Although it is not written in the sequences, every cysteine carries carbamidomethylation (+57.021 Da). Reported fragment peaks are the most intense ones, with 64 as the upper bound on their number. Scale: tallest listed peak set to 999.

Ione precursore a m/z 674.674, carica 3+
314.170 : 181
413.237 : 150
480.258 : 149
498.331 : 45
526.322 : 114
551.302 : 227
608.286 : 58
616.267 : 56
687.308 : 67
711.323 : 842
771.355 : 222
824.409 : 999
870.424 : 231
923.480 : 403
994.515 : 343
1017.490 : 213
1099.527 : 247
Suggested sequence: LAEVIGDDSQAVICATGFR - near certain, 99%
Calculated monoisotopic mass: 2020.9888 Da
Protein's organism: Arabidopsis thaliana
Stretches of unproven order: L1-E3, G6-Q10, T16-R19
Identified fragments:
m/z 480.258: y4
m/z 551.302: y5
m/z 711.323: y6
m/z 824.409: y7
m/z 923.480: y8
m/z 994.515: y9
m/z 314.170: b3
m/z 413.237: b4
m/z 526.322: b5
m/z 1099.527: b11
m/z 498.331: a5

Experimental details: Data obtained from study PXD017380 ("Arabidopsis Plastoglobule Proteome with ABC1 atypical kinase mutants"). The sample under study is from Arabidopsis thaliana. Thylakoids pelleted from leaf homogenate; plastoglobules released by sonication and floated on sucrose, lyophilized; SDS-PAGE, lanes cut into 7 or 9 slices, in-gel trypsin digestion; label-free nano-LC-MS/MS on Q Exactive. Conditions of this sample: strain: Col-0; time: 2.5 weeks growth; medium: soil, 16 hour photoperiod. Proteins were subjected to digestion with trypsin. The instrument was Q Exactive.